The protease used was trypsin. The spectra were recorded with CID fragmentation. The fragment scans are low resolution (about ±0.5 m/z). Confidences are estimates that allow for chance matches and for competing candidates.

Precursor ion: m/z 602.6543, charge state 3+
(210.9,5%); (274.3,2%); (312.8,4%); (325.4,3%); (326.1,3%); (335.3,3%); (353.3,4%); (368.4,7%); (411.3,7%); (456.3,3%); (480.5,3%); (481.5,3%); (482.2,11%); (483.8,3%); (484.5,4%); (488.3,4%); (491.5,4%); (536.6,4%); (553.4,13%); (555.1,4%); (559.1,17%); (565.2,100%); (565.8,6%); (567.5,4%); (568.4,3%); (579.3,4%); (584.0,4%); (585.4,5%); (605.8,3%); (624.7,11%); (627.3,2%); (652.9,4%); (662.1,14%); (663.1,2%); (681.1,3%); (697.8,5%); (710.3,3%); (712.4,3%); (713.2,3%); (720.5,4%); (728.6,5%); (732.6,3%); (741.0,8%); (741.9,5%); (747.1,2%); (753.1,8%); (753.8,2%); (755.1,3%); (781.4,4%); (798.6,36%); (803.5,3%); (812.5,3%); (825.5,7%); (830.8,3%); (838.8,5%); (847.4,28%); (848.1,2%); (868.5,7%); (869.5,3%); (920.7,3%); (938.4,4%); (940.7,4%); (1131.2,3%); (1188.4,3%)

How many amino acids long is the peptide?
17 residues.

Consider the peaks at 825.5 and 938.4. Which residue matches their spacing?
The interval measures 112.9 and matches leucine or isoleucine (L/I), residue mass 113.1.

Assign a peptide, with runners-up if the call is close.
1) LPDSAIDLLDEAAAHVR (very high, 99%)

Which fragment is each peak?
{"274.3": "y2", "326.1": "b3", "411.3": "y3", "482.2": "y4", "491.5": "y9²⁺", "553.4": "y5", "559.1": "y16-H2O³⁺", "565.2": "y16³⁺", "624.7": "y6", "662.1": "y12²⁺", "712.4": "b7", "741.0": "y14²⁺", "798.6": "y15²⁺", "825.5": "b8", "847.4": "y16²⁺", "868.5": "y8", "869.5": "y8+i", "938.4": "b9"}

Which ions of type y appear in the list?
y2, y3, y4, y5, y6, y8, y9, y12, y14, y15 and y16.

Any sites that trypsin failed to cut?
Count: 0.

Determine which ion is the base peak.
The peak at m/z 565.2 is y16³⁺: the last 16 residues (PDSAIDLLDEAAAHVR), charge 3+.

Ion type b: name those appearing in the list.
b3, b7, b8 and b9.